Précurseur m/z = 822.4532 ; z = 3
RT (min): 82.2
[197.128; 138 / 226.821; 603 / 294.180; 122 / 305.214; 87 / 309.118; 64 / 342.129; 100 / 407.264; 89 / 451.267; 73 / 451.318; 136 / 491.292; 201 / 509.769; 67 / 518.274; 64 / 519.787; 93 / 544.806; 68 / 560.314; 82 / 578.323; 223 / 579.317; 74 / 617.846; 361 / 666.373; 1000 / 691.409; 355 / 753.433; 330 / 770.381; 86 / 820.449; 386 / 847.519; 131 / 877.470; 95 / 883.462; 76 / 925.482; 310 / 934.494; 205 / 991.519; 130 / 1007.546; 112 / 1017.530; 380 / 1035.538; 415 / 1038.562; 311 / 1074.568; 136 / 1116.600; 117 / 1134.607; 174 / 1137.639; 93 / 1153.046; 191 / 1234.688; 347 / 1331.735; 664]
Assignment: [TMTpro]-WSLEGGTVPPVLGDSHLIQR (prob. 99%)
Mods: a TMTpro tag on the N-terminus; Theoretical neutral mass: 2464.3399 Da; Precursor mass error: -0.9 ppm; Intensity explained: 78%; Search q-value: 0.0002; Source protein: histidine kinase (kdpD, Q6MLZ7); Residues: 387-406; Neutral mass: 2464.338 Da
Fragment ions:
[197.128; 138 int. VP / 226.821; 603 none / 294.180; 122 int. VPP / 305.214; 87 intact tag / 309.118; 64 none / 342.129; 100 none / 407.264; 89 int. PPVL / 451.267; 73 int. SHLI / 451.318; 136 none / 491.292; 201 b1+ / 509.769; 67 none / 518.274; 64 none / 519.787; 93 y9++ / 544.806; 68 none / 560.314; 82 b2-H2O+ / 578.323; 223 b2+ / 579.317; 74 none / 617.846; 361 y11++ / 666.373; 1000 y12++ / 691.409; 355 b3+ / 753.433; 330 y6+ / 770.381; 86 none / 820.449; 386 b4+ / 847.519; 131 none / 877.470; 95 b5+ / 883.462; 76 none / 925.482; 310 y8+ / 934.494; 205 b6+ / 991.519; 130 none / 1007.546; 112 a7+ / 1017.530; 380 b7-H2O+ / 1035.538; 415 b7+ / 1038.562; 311 y9+ / 1074.568; 136 none / 1116.600; 117 b8-H2O+ / 1134.607; 174 b8+ / 1137.639; 93 y10+ / 1153.046; 191 none / 1234.688; 347 y11+ / 1331.735; 664 y12+]

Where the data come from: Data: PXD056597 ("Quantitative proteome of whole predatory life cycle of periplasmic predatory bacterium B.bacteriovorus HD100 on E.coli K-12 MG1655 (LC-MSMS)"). Sampled organism(s): Bdellovibrio bacteriovorus HD100. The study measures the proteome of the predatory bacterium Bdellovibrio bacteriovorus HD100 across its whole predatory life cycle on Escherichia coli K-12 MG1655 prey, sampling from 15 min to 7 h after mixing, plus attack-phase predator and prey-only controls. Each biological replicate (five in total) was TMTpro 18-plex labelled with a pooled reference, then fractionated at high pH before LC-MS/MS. The sample: strain: HD100 and K-12 MG1655; material: cell pellet; genotype: wild type; medium: Ca/HEPES buffer. Digestion enzyme: trypsin. What were the spectra measured on? Orbitrap Fusion Lumos.